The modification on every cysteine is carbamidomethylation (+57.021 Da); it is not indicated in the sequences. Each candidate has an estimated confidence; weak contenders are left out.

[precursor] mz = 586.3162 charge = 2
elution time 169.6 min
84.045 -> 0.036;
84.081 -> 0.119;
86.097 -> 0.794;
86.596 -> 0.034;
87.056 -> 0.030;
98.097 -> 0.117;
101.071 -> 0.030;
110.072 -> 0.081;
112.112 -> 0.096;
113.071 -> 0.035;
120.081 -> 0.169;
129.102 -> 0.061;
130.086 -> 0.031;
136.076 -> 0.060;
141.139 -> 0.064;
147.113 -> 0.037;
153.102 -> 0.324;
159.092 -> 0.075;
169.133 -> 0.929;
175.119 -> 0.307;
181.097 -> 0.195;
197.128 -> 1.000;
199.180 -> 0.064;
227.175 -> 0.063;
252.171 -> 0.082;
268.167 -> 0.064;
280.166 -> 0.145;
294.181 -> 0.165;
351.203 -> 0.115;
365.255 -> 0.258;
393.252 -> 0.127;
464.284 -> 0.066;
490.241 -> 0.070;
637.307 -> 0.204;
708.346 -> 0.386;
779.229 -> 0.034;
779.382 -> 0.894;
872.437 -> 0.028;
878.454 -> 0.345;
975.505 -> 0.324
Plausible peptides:
1. (+26.02)-LGPVAAFWER (0.90)
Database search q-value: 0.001
From protein: NADH dehydrogenase [ubiquinone] 1 beta subcomplex subunit 6 (NDUFB6, A0A674HUM4)
Peaks accounted for:
84.045 -> 0.036 <E-H2O immonium>;
84.081 -> 0.119 <n/a>;
86.097 -> 0.794 <L/I immonium>;
86.596 -> 0.034 <n/a>;
87.056 -> 0.030 <n/a>;
98.097 -> 0.117 <n/a>;
101.071 -> 0.030 <n/a>;
110.072 -> 0.081 <n/a>;
112.112 -> 0.096 <a1+>;
113.071 -> 0.035 <n/a>;
120.081 -> 0.169 <F immonium>;
129.102 -> 0.061 <n/a>;
130.086 -> 0.031 <n/a>;
136.076 -> 0.060 <n/a>;
141.139 -> 0.064 <n/a>;
147.113 -> 0.037 <n/a>;
153.102 -> 0.324 <n/a>;
159.092 -> 0.075 <W immonium>;
169.133 -> 0.929 <a2+>;
175.119 -> 0.307 <y1+>;
181.097 -> 0.195 <n/a>;
197.128 -> 1.000 <b2+>;
199.180 -> 0.064 <n/a>;
227.175 -> 0.063 <n/a>;
252.171 -> 0.082 <n/a>;
268.167 -> 0.064 <int. PVA>;
280.166 -> 0.145 <n/a>;
294.181 -> 0.165 <b3+>;
351.203 -> 0.115 <n/a>;
365.255 -> 0.258 <a4+>;
393.252 -> 0.127 <b4+>;
464.284 -> 0.066 <b5+>;
490.241 -> 0.070 <y3+>;
637.307 -> 0.204 <y4+>;
708.346 -> 0.386 <y5+>;
779.229 -> 0.034 <n/a>;
779.382 -> 0.894 <y6+>;
872.437 -> 0.028 <n/a>;
878.454 -> 0.345 <y7+>;
975.505 -> 0.324 <y8+>

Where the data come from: Organism(s): Taeniopygia guttata. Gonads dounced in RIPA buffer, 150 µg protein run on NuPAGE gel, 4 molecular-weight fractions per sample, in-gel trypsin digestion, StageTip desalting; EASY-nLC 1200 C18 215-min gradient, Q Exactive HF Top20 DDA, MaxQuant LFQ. Sample details: run type: fraction series; extract: RIPA buffer protein extract, SDS-PAGE in-gel tryptic digest. Digested with trypsin. Spectra were acquired by HCD fragmentation.